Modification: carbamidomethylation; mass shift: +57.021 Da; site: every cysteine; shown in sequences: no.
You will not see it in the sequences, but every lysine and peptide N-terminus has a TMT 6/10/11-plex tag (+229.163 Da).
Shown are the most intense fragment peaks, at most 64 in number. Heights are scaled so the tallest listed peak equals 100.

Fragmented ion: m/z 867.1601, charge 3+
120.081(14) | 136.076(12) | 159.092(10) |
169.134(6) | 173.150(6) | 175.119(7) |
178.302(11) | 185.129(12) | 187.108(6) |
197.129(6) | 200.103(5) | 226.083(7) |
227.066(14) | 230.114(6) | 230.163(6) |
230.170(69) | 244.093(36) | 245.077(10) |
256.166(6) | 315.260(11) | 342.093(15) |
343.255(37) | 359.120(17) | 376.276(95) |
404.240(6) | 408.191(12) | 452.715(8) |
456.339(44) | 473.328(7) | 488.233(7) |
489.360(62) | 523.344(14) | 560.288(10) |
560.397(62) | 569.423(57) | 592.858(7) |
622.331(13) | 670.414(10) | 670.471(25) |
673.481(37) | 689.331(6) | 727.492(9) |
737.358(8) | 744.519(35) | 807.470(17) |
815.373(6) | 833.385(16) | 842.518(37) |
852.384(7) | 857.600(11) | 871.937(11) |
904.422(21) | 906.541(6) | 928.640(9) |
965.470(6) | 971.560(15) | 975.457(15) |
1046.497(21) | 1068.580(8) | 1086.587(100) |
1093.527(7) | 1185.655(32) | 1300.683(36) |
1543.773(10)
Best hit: IIITGDEDVDQDQALALAIK
ID confidence: 99%
Could also be: none
Monoisotopic mass: 2598.4522 Da
Precursor mass error: +2.4 ppm
Bonds covered: 18 of 19
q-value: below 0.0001
Protein: Band 4.1-like protein 1 (Epb41l1, Q9Z2H5)
Position in protein: 826-845
Taxon: Mus musculus
Measured neutral mass: 2598.458 Da
Peak identities: 185.129 int(AL); 200.103 int(QA); 227.066 int(DE-H2O); 230.170 cleaved tag; 244.093 int(DQ); 245.077 int(DE); 256.166 int(ALA); 315.260 a1; 343.255 b1; 359.120 int(DQD); 376.276 y1; 456.339 b2; 489.360 y2; 560.397 y3; 569.423 b3; 670.471 b4; 673.481 y4; 727.492 b5; 744.519 y5; 842.518 b6; 857.600 y6; 928.640 y7; 971.560 b7; 1068.580 b8-H2O; 1086.587 b8; 1185.655 b9; 1300.683 b10; 1543.773 b12

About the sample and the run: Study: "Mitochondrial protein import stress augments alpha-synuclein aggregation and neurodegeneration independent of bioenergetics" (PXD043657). Sample organism: Mus musculus. Sample details: material: spinal cord, Triton X-100 insoluble fraction; extract: 0.5% Triton X-100 insoluble fraction. Digestion: trypsin. MS/MS acquired on Orbitrap Fusion Lumos.